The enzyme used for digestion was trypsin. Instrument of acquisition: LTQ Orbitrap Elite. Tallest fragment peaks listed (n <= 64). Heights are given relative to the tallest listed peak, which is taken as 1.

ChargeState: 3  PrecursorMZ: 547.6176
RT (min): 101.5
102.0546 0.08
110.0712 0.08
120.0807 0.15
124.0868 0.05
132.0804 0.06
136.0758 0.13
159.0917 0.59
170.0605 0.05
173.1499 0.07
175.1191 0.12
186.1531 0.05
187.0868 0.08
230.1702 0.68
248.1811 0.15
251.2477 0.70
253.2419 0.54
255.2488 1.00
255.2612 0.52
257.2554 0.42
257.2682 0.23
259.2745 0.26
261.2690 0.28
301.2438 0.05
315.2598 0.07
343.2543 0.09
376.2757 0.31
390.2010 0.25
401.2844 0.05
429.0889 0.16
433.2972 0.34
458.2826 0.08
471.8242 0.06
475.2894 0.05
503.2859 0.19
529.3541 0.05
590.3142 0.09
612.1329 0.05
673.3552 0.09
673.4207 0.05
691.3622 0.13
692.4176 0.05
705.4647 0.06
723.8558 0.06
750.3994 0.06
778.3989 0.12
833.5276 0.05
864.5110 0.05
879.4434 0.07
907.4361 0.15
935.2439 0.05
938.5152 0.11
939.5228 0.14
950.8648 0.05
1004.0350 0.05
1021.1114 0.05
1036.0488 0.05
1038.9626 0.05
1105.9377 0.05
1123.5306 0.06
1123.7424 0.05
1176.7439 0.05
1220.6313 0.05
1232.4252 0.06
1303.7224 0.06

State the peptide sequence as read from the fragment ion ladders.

The precursor has m/z 547.6176 and charge 3+, which gives a neutral mass of 1639.831 Da.

b series, read from the N-terminus, starting from a proton (1.007):
b1 390.2010: +389.1937 = C(+57.02) with the terminal +229.16
b2 503.2859: +113.0849 = L/I
b3 590.3142: +87.0283 = S
b4 691.3622: +101.0480 = T
b5 778.3989: +87.0367 = S
b6 907.4361: +129.0372 = E
From the last b ion to the whole peptide (MH+, less water): 715.39 = a gap (residues unknown)

So far the sequence reads [TMT6plex]-C[Carbamidomethyl]LSTSE[gap 715.39], with masses in place of the unread parts. Read L as L or I.

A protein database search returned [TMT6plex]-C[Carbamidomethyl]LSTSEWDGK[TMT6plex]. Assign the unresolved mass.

WDGK[TMT6plex] weighs 715.386, for the gap of 715.39.
The peptide's calculated mass is 1639.828 Da.

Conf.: 99%
Peak assignments: tag ion at 230.17 | W immonium at 159.09 | y2 at 433.30 | y1 at 376.28 | b1 at 390.20 | b2 at 503.29 | b6 at 907.44 | b4 at 691.36 | b5 at 778.40 | b4-H2O at 673.36 | b3 at 590.31 | E immonium at 102.05 | a6 at 879.44 | a5 at 750.40 | a2 at 475.29